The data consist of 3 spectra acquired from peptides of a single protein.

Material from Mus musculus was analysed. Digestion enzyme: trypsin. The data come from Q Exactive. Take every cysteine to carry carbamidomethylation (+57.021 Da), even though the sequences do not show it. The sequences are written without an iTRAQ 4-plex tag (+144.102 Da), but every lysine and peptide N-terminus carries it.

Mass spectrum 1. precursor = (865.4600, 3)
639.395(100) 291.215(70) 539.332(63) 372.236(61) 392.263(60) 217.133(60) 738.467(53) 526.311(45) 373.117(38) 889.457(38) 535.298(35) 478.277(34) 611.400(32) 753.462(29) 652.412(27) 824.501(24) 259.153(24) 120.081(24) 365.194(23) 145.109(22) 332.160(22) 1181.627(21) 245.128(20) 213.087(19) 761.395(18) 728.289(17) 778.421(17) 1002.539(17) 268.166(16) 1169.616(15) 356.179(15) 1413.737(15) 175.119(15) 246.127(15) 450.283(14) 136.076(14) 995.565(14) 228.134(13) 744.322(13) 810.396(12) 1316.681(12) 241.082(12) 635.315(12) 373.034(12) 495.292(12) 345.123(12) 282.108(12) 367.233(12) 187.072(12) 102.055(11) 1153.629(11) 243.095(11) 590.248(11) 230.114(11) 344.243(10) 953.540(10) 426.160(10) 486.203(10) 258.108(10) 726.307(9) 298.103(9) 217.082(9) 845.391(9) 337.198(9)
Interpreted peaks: 291.215 (y1), 392.263 (y2), 539.332 (y3), 652.412 (y4), 753.462 (y5), 824.501 (y6), 953.540 (y7), 1169.616 (y9), 1316.681 (y10), 1413.737 (y11), 259.153 (b1), 372.236 (b2), 526.311 (b4), 639.395 (b5), 738.467 (b6), 995.565 (b8), 1181.627 (b10), 344.243 (a2), 611.400 (a5), 1153.629 (a10), 187.072 (int(EG)), 217.082 (int(SE)), 217.133 (int(PF-CO)), 228.134 (int(VQ)), 230.114 (int(QE-CO)), 245.128 (int(PF)), 258.108 (int(QE)), 268.166 (int(LPG)), 332.160 (int(PFS)), 367.233 (int(PGLV)), 495.292 (int(PGLVQ)), 590.248 (int(PFSEE)), 102.055 (Imm-E), 120.081 (Imm-F), 145.109 (intact tag)
Top candidate: NLPGLVQEGEPFSEEATLFTK [99%]

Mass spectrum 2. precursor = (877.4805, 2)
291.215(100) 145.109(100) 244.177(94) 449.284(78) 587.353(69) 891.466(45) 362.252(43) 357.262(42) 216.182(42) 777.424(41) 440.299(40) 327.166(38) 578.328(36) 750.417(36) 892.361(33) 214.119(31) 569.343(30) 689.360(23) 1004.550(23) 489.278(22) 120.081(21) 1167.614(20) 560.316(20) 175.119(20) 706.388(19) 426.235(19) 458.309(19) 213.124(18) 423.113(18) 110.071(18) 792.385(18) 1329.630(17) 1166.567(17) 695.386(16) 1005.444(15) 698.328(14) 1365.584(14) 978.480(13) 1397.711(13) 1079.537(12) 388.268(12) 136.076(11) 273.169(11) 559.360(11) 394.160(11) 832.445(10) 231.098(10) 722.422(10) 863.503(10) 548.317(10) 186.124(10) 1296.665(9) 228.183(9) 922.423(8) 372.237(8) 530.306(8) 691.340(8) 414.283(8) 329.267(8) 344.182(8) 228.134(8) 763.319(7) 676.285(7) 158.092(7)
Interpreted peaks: 291.215 (y1), 362.252 (y2), 449.284 (y3), 578.328 (y4), 706.388 (y5), 777.424 (y6), 891.466 (y7), 1004.550 (y8), 1167.614 (y9), 1296.665 (y10), 1397.711 (y11), 244.177 (b1), 357.262 (b2), 458.309 (b3), 587.353 (b4), 750.417 (b5), 863.503 (b6), 560.316 (y4-H2O), 689.360 (y5-NH3), 440.299 (b3-H2O), 569.343 (b4-H2O), 216.182 (a1), 329.267 (a2), 559.360 (a4), 722.422 (a5), 228.134 (int(LN)), 231.098 (int(TE)), 344.182 (int(ITE)), 394.160 (int(TEY)), 136.076 (Imm-Y), 145.109 (intact tag)
Top candidate: VITEYLNAQESAK [99%]

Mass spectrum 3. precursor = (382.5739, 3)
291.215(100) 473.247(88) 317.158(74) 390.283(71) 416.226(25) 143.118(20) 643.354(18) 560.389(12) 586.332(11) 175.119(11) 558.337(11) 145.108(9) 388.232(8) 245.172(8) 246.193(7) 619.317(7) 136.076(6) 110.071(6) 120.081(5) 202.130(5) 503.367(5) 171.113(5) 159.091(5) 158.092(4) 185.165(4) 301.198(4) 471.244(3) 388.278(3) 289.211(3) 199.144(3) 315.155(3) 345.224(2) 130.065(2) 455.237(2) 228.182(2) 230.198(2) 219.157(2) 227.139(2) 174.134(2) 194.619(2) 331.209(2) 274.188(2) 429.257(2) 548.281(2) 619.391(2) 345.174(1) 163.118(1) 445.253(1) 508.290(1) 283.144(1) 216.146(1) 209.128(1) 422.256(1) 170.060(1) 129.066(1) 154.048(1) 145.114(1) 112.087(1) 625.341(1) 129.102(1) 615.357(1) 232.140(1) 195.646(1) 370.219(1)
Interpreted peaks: 291.215 (y1), 390.283 (y2), 195.646 (y2²⁺), 503.367 (y3), 560.389 (y4), 202.130 (b1), 317.158 (b2), 416.226 (b3), 473.247 (b4), 586.332 (b5), 643.354 (b6), 274.188 (y1-NH3), 455.237 (b4-H2O), 625.341 (b6-H2O), 174.134 (a1), 388.232 (a3), 445.253 (a4), 558.337 (a5), 615.357 (a6), 143.118 (int(GL-CO)), 171.113 (int(GL)), 145.108 (intact tag)
Top candidate: GDVGLGLVK [99%]

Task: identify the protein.
Staphylococcal nuclease domain-containing protein 1 (Snd1, Q78PY7).

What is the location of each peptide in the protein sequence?
NLPGLVQEGEPFSEEATLFTK (566-586), GDVGLGLVK (849-857), VITEYLNAQESAK (874-886).

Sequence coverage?
43 of the 910 residues, or 5%.